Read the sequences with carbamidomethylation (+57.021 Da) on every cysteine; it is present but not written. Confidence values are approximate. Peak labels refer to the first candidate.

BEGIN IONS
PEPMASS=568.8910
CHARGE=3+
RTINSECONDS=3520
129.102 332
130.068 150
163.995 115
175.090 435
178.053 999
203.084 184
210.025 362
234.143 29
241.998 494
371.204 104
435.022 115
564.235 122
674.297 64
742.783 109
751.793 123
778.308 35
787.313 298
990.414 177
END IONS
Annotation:
y2: 234.14
y3: 371.20
y6: 674.30
y10: 990.41
y11 2+: 564.24
y14 2+: 751.79
y15 2+: 787.31
b2: 203.08
y1-H2O: 129.10
y14-H2O 2+: 742.78
y15-H2O 2+: 778.31
a2: 175.09
Shortlist:
  MAEMDHGGMAGMDHSK [very likely]
Elemental formula: C66H105N21O24S4; Precursor mass error: -0.7 ppm; Intensity explained: 47%; Cleavages seen: 7 of 15; Taxon: Pseudomonas putida; Observed mass: 1703.651 Da; Stretches of unproven order: E3-D5, G7-A10, G11-D13, S15-K16

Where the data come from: Source species: Pseudomonas putida KT2440. Sample details: strain: PaW85 (KT2440 isogenic); material: whole cells; genotype: wild type; medium: M9 glucose + casamino acids; time: mid-log phase. Proteolysis: trypsin. Measurements were performed with LTQ Orbitrap XL as the instrument.